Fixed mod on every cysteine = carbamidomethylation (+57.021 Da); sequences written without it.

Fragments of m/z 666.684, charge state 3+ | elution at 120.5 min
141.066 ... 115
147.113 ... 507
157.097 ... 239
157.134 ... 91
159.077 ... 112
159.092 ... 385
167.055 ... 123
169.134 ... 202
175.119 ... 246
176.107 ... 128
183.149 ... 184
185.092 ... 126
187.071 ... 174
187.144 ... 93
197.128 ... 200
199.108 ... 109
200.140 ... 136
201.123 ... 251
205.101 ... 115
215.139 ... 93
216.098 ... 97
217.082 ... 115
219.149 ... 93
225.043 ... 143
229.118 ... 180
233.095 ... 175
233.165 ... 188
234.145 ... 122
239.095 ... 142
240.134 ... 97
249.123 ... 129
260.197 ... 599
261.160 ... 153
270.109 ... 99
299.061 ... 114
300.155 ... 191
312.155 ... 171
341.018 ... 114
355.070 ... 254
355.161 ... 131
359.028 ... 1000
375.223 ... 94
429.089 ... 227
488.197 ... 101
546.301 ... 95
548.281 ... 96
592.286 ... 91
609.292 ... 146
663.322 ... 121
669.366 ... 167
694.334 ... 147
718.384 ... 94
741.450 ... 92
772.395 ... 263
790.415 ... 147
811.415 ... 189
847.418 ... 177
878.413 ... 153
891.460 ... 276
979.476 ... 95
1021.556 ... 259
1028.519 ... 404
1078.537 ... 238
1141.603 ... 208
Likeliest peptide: ADIFVDPVLHTACALDIK (prob. 85%); else ADIFVDPVLHTACALDLK (prob. 10%)
Modifications: only the fixed ones
Chemical formula: C90H144N22O27S
Theoretical neutral mass: 1997.0292 Da
Intensity explained: 28%
Precursor neutral mass: 1997.030 Da
Fragment annotation, assuming the first:
- y2, 260.197
- y1, 147.113
- y9, 1028.519
- y8, 891.460
- y7-H2O, 772.395
- y10, 1141.603
- b3, 300.155
- b2, 187.071
- int VDP, 312.155
- y12(2+), 669.366
- y7, 790.415
- a2, 159.077
- y3, 375.223

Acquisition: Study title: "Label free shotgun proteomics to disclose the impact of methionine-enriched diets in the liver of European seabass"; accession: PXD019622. Sample organism: Dicentrarchus labrax. Digestion protease: trypsin. The measurements were made on Q Exactive.